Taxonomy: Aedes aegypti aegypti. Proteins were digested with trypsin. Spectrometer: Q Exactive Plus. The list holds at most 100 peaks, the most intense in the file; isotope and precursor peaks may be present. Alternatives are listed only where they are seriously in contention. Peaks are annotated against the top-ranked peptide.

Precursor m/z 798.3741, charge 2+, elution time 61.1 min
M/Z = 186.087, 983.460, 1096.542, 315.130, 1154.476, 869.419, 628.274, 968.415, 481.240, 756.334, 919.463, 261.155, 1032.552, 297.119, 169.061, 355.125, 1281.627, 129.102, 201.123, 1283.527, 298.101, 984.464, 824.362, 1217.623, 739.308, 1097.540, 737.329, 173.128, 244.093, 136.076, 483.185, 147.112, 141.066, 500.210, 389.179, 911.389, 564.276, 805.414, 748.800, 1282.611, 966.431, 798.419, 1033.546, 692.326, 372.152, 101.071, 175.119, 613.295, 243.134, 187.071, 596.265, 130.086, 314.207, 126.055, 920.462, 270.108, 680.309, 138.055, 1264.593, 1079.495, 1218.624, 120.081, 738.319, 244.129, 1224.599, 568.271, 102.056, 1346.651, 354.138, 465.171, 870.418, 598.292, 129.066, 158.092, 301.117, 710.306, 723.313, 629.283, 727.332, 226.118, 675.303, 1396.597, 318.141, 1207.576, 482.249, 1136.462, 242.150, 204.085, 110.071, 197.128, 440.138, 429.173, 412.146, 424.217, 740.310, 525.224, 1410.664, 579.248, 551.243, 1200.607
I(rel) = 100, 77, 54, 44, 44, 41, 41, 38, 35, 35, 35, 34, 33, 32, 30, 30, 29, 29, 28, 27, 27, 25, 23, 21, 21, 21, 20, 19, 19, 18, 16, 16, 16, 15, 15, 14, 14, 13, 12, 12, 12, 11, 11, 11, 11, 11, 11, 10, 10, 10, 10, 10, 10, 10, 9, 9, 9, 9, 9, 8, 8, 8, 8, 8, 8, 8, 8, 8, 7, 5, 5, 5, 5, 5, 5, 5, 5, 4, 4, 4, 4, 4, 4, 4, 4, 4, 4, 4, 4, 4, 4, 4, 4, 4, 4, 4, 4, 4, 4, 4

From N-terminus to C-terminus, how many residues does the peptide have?
14 residues in total.

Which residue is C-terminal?
Lysine, K.

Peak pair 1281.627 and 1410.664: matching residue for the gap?
The residue matching the gap of 129.037 is glutamate (E), residue mass 129.043.

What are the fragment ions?
y_1+ at 147.112, y_2+ at 261.155, y_3+ at 424.217, y_4+ at 481.240, y_5+ at 628.274, y_6+ at 756.334, y_7+ at 869.419, y_8+ at 983.460, y_9+ at 1096.542, y_10+ at 1224.599, y_11+ at 1281.627, y_12+ at 1410.664, b_2+ at 186.087, b_3+ at 315.130, b_4+ at 372.152, b_5+ at 500.210, b_6+ at 613.295, b_7+ at 727.332, y_1-H2O+ at 129.102, y_1-NH3+ at 130.086, y_2-NH3+ at 244.129, y_5-CH4SO+ at 564.276, y_6-NH3+ at 739.308, y_7-CH4SO+ at 805.414, y_8-CH4SO+ at 919.463, y_8-NH3+ at 966.431, y_9-CH4SO+ at 1032.552, y_10-NH3+ at 1207.576, y_11-CH4SO+ at 1217.623, y_11-NH3+ at 1264.593, b_2-NH3+ at 169.061, b_3-H2O+ at 297.119, b_3-NH3+ at 298.101, b_4-H2O+ at 354.138, b_4-NH3+ at 355.125, b_5-NH3+ at 483.185, b_6-NH3+ at 596.265, b_7-NH3+ at 710.306, a_2+ at 158.092, int(EG) at 187.071, int(QL) at 242.150, int(NE) at 244.093, int(NEG) at 301.117, int(NEGQ) at 429.173, imm(Q) at 101.071, imm(E) at 102.056, imm(Y) at 136.076, y_5+ 13C at 629.283, y_6-NH3+ 13C at 740.310, y_7+ 13C at 870.418, y_8-CH4SO+ 13C at 920.462, y_8+ 13C at 984.464, y_9+ 13C at 1097.540, y_11-CH4SO+ 13C at 1218.624

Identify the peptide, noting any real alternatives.
- ANEGQLNLQM[Oxidation]GYNK, probability 0.99

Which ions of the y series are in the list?
y1, y2, y3, y4, y5, y6, y7, y8, y9, y10, y11 and y12.

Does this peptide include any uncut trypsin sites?
There are none.

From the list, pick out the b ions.
b2, b3, b4, b5, b6 and b7.